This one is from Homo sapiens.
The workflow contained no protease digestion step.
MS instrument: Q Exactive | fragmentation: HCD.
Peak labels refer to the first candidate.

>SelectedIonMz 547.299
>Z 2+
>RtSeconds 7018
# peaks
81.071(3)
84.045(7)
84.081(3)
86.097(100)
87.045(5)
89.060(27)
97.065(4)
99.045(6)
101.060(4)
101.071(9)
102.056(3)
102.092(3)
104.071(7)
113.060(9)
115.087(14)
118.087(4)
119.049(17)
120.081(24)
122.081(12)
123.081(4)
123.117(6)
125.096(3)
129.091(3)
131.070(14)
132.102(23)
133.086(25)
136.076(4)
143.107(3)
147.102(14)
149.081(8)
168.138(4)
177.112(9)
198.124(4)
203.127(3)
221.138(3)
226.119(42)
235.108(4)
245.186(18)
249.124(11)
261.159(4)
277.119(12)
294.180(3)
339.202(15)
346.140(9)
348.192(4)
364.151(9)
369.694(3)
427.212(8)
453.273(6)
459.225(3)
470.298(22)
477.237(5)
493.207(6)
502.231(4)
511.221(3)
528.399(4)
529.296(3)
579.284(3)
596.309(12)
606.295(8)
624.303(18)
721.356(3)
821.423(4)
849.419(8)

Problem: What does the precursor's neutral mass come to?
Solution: 1092.583 Da, where the mass equals 2 times (m/z − 1.00728).

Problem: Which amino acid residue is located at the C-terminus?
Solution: Leucine or isoleucine (L/I).

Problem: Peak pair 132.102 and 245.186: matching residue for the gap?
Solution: Measured gap 113.084 versus residue mass 113.084: a match to leucine or isoleucine (L/I).

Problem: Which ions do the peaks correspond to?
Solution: 132.102 is y1; 245.186 is y2; 470.298 is y4; 277.119 is b2; 364.151 is b3; 511.221 is b4; 624.303 is b5; 721.356 is b6; 849.419 is b7; 453.273 is y4-NH3; 346.140 is b3-H2O; 493.207 is b4-H2O; 606.295 is b5-H2O; 249.124 is a2; 596.309 is a5; 821.423 is a7; 198.124 is internal PQ-CO; 226.119 is internal PQ; 235.108 is internal SF; 261.159 is internal FL; 339.202 is internal LPQ; 348.192 is internal SFL; 477.237 is internal ESFL; 84.045 is imm(E-H2O); 86.097 is imm(L/I); 101.071 is imm(Q); 102.056 is imm(E); 120.081 is imm(F)

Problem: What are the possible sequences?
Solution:
  FESFLPQLL (0.99)

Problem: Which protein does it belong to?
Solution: Ubiquitin-conjugating enzyme E2 H (UBE2H, P62256), residues 105 to 113.